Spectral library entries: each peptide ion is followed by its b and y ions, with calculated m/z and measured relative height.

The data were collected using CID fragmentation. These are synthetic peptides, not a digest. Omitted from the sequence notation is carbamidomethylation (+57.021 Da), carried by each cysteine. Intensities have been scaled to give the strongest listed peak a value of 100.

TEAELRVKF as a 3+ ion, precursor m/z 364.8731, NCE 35
166.086 [2] = y1+
197.128 [1] = y3++
231.098 [21] = b2+
275.179 [1] = y4++
294.181 [1] = y2+
302.135 [1] = b3+
331.721 [18] = y5++
350.685 [1] = b6++
393.250 [1] = y3+
396.242 [3] = y6++
400.219 [1] = b7++
431.177 [4] = b4+
431.761 [100] = y7++
464.267 [1] = b8++
496.282 [21] = y8++
549.351 [1] = y4+
662.435 [1] = y5+
700.362 [1] = b6+
791.477 [1] = y6+
799.431 [1] = b7+
862.515 [1] = y7+

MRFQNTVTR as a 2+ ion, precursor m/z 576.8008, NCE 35
175.119 [31] = y1+
276.167 [11] = y2+
282.142 [3] = b4++
288.149 [18] = b2+
295.666 [2] = y5++
339.163 [1] = b5++
375.235 [16] = y3+
389.687 [7] = b6++
433.230 [8] = y7++
435.217 [9] = b3+
439.221 [4] = b7++
476.283 [19] = y4+
489.745 [11] = b8++
511.281 [11] = y8++
563.276 [22] = b4+
590.326 [25] = y5+
677.319 [7] = b5+
718.384 [28] = y6+
778.366 [13] = b6+
865.453 [100] = y7+
877.435 [30] = b7+
978.483 [37] = b8+

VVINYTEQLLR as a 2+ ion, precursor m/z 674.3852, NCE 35
199.144 [8] = b2+
288.203 [21] = y2+
312.228 [10] = b3+
401.287 [16] = y3+
426.271 [8] = b4+
461.753 [2] = y7++
518.775 [4] = y8++
529.346 [22] = y4+
575.317 [100] = y9++
589.334 [25] = b5+
624.851 [7] = y10++
658.388 [28] = y5+
690.382 [2] = b6+
759.436 [81] = y6+
819.425 [5] = b7+
922.499 [48] = y7+
947.483 [8] = b8+
1036.542 [61] = y8+
1060.567 [14] = b9+
1149.626 [37] = y9+
1173.651 [23] = b10+
1248.695 [1] = y10+

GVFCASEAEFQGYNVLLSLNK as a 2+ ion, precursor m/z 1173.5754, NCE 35
374.240 [5] = y3+
461.272 [33] = y4+
464.196 [2] = b4+
535.233 [5] = b5+
574.356 [23] = y5+
622.265 [3] = b6+
687.440 [31] = y6+
698.385 [1] = y12++
751.308 [5] = b7+
786.508 [10] = y7+
798.425 [1] = y14++
822.345 [12] = b8+
900.551 [30] = y8+
906.462 [4] = y16++
941.981 [10] = y17++
951.388 [25] = b9+
1021.996 [6] = y18++
1063.615 [19] = y9+
1098.456 [31] = b10+
1120.636 [100] = y10+
1226.515 [30] = b11+
1248.695 [47] = y11+
1283.536 [12] = b12+
1395.763 [70] = y12+
1446.599 [19] = b13+
1524.806 [42] = y13+
1560.642 [8] = b14+
1595.843 [39] = y14+
1659.711 [28] = b15+
1724.885 [9] = y15+
1772.795 [19] = b16+
1811.917 [11] = y16+
1882.954 [4] = y17+
1885.879 [29] = b17+
1972.911 [6] = b18+

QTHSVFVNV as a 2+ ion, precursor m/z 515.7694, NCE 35
230.114 [1] = b2+
232.129 [53] = y2+
277.140 [1] = b5++
331.198 [14] = y3+
350.674 [1] = b6++
367.172 [2] = b3+
400.208 [8] = b7++
401.216 [2] = y7++
451.740 [1] = y8++
454.204 [2] = b4+
457.230 [97] = b8++
478.266 [16] = y4+
553.273 [15] = b5+
577.334 [1] = y5+
664.366 [1] = y6+
700.341 [22] = b6+
799.410 [100] = b7+
801.425 [3] = y7+
902.473 [1] = y8+
913.453 [13] = b8+

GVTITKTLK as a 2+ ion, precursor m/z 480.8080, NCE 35
147.113 [2] = y1+
157.097 [4] = b2+
245.173 [1] = y4++
258.145 [11] = b3+
260.197 [1] = y2+
295.697 [1] = y5++
351.213 [1] = b7++
352.239 [2] = y6++
361.245 [8] = y3+
371.229 [2] = b4+
402.763 [100] = y7++
407.755 [1] = b8++
452.297 [5] = y8++
472.277 [61] = b5+
489.340 [6] = y4+
590.387 [38] = y5+
600.372 [1] = b6+
701.419 [2] = b7+
703.471 [20] = y6+
804.519 [34] = y7+
814.503 [6] = b8+

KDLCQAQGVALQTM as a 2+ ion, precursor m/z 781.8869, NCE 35
244.129 [2] = b2+
251.106 [7] = y2+
357.213 [4] = b3+
379.165 [12] = y3+
451.213 [1] = b8++
492.249 [8] = y4+
517.244 [7] = b4+
536.266 [9] = b10++
563.286 [22] = y5+
592.808 [16] = b11++
645.302 [12] = b5+
656.838 [38] = b12++
662.354 [7] = y6+
707.361 [56] = b13++
716.340 [26] = b6+
719.376 [19] = y7+
844.398 [42] = b7+
847.434 [12] = y8+
901.420 [8] = b8+
918.471 [11] = y9+
1000.488 [100] = b9+
1046.530 [6] = y10+
1071.525 [45] = b10+
1184.609 [55] = b11+
1206.561 [5] = y11+
1312.668 [23] = b12+
1319.645 [2] = y12+
1413.715 [1] = b13+
1434.672 [3] = y13+

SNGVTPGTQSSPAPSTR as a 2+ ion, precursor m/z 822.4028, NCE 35
259.104 [1] = b3+
276.167 [1] = y2+
358.172 [2] = b4+
363.199 [1] = y3+
459.220 [9] = b5+
460.251 [16] = y4+
531.289 [1] = y5+
556.273 [1] = b6+
593.297 [27] = y12++
613.294 [1] = b7+
628.341 [16] = y6+
643.820 [29] = y13++
693.355 [1] = y14++
714.342 [2] = b8+
715.373 [7] = y7+
721.865 [5] = y15++
778.887 [1] = y16++
802.405 [9] = y8+
842.400 [2] = b9+
929.432 [3] = b10+
930.464 [6] = y9+
1016.464 [7] = b11+
1031.512 [2] = y10+
1088.533 [3] = y11+
1113.517 [1] = b12+
1184.554 [10] = b13+
1185.586 [100] = y12+
1281.607 [1] = b14+
1286.634 [26] = y13+
1368.639 [1] = b15+
1385.702 [1] = y14+
1442.723 [1] = y15+
1469.687 [1] = b16+

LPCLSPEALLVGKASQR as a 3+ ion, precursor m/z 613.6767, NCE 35
175.119 [1] = y1+
211.144 [3] = b2+
231.127 [1] = y4++
295.174 [2] = y5++
303.178 [1] = y2+
323.685 [4] = y6++
371.175 [11] = b3+
373.219 [4] = y7++
390.210 [3] = y3+
429.761 [3] = y8++
461.247 [11] = y4+
484.259 [5] = b4+
486.303 [1] = y9++
521.822 [6] = y10++
571.291 [6] = b5+
586.343 [1] = y11++
589.342 [6] = y5+
634.870 [36] = y12++
646.363 [23] = y6+
668.344 [2] = b6+
678.386 [67] = y13++
689.892 [1] = b13++
725.410 [1] = b14++
734.928 [53] = y14++
745.432 [13] = y7+
768.926 [1] = b15++
797.386 [2] = b7+
814.943 [100] = y15++
832.956 [1] = b16++
858.516 [4] = y8+
863.469 [16] = y16++
868.423 [6] = b8+
971.600 [1] = y9+
981.507 [9] = b9+
1042.637 [1] = y10+
1094.591 [4] = b10+
1171.679 [1] = y11+
1193.660 [2] = b11+
1250.681 [1] = b12+
1268.732 [1] = y12+
1355.764 [1] = y13+
1468.848 [1] = y14+

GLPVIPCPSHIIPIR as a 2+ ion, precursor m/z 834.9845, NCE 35
268.166 [1] = b3+
288.203 [1] = y2+
367.234 [10] = b4+
385.256 [6] = y3+
418.261 [1] = y7++
466.787 [1] = y8++
480.318 [13] = b5+
498.340 [2] = y4+
546.803 [1] = y9++
577.371 [1] = b6+
586.318 [1] = b11++
595.329 [24] = y10++
611.424 [2] = y5+
642.860 [1] = b12++
651.871 [8] = y11++
691.387 [1] = b13++
701.405 [1] = y12++
737.401 [2] = b7+
748.483 [1] = y6+
749.932 [52] = y13++
806.474 [1] = y14++
921.486 [1] = b9+
932.568 [7] = y8+
1058.545 [1] = b10+
1092.598 [2] = y9+
1171.629 [3] = b11+
1189.651 [100] = y10+
1284.713 [9] = b12+
1302.735 [4] = y11+
1381.766 [1] = b13+
1401.803 [1] = y12+
1494.850 [1] = b14+
1498.856 [1] = y13+

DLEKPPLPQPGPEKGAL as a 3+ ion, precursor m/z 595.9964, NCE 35
203.139 [4] = y2+
229.118 [30] = b2+
259.153 [2] = y5++
260.160 [5] = y3+
292.158 [4] = b5++
307.679 [2] = y6++
336.190 [4] = y7++
358.161 [8] = b3+
384.716 [57] = y8++
388.255 [4] = y4+
397.226 [6] = b7++
486.256 [13] = b4+
497.272 [72] = y10++
509.782 [35] = b9++
553.814 [16] = y11++
558.308 [66] = b10++
583.309 [5] = b5+
586.819 [62] = b11++
602.340 [6] = y12++
614.351 [16] = y6+
635.346 [9] = b12++
650.867 [21] = y13++
671.372 [22] = y7+
680.361 [10] = b6+
699.867 [10] = b13++
714.914 [32] = y14++
763.914 [15] = b14++
768.425 [71] = y8+
779.435 [100] = y15++
792.425 [12] = b15++
793.445 [49] = b7+
827.944 [63] = b16++
890.498 [17] = b8+
896.484 [4] = y9+
993.536 [2] = y10+
1018.557 [19] = b9+
1106.620 [1] = y11+
1115.609 [1] = b10+
1203.673 [1] = y12+

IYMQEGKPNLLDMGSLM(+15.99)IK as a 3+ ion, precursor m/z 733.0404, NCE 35
260.197 [10] = y2+
277.155 [32] = b2+
304.178 [2] = y5++
398.209 [3] = y7++
407.232 [12] = y3+
408.195 [17] = b3+
455.722 [3] = y8++
474.236 [17] = b8++
512.264 [7] = y9++
520.316 [14] = y4+
531.258 [8] = b9++
536.254 [17] = b4+
587.800 [22] = b10++
607.348 [23] = y5+
644.342 [29] = b11++
664.370 [78] = y6+
665.296 [75] = b5+
701.855 [100] = b12++
722.318 [32] = b6+
738.402 [7] = y13++
766.912 [91] = y14++
767.376 [91] = b13++
795.410 [40] = y7+
831.434 [25] = y15++
839.402 [4] = b15++
850.413 [20] = b7+
895.463 [69] = y16++
895.944 [69] = b16++
910.437 [84] = y8+
947.466 [3] = b8+
969.462 [14] = b17++
1023.521 [19] = y9+
1026.004 [14] = b18++
1061.508 [4] = b9+
1136.605 [1] = y10+
1174.593 [10] = b10+
1250.648 [1] = y11+
1287.677 [3] = b11+
1347.701 [1] = y12+
1402.703 [2] = b12+
1475.796 [1] = y13+
1533.744 [1] = b13+